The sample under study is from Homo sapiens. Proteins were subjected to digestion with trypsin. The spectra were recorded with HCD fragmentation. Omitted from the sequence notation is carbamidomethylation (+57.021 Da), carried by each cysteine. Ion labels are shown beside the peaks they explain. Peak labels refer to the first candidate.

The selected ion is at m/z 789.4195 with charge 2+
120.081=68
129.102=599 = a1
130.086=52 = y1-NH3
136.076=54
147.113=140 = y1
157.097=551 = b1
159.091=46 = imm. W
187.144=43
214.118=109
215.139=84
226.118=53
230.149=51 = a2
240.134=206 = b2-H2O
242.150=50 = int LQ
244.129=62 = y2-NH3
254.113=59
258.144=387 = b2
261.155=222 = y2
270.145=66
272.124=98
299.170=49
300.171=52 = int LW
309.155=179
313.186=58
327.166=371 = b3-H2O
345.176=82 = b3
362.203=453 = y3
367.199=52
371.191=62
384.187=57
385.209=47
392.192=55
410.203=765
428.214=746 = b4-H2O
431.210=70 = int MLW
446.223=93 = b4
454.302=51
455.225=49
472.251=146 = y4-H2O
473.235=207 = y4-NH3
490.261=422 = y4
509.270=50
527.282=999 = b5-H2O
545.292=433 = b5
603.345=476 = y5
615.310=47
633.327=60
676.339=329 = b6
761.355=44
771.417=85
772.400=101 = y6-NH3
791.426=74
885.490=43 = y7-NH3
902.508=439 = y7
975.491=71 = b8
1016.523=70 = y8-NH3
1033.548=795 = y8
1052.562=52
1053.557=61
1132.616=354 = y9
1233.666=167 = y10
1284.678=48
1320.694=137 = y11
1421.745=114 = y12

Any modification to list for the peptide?
Yes, modified as follows: carbamylation on the N-terminus.

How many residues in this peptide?
It contains 13 residues.

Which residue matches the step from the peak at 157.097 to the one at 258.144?
The interval measures 101.047 and matches threonine (T), residue mass 101.048.

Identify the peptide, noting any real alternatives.
[+43.0058]-LTSTVMLWLQTNK
Confidence: secure
Other candidates: n/a

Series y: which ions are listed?
y1, y2, y3, y4, y5, y7, y8, y9, y10, y11 and y12.

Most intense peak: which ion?
The signal at m/z 527.282 is annotated b5-H2O: the first 5 residues (LTSTV), charge 1+ after loss of water.

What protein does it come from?
F-actin-capping protein subunit beta (CAPZB, P47756), residues 169 to 181.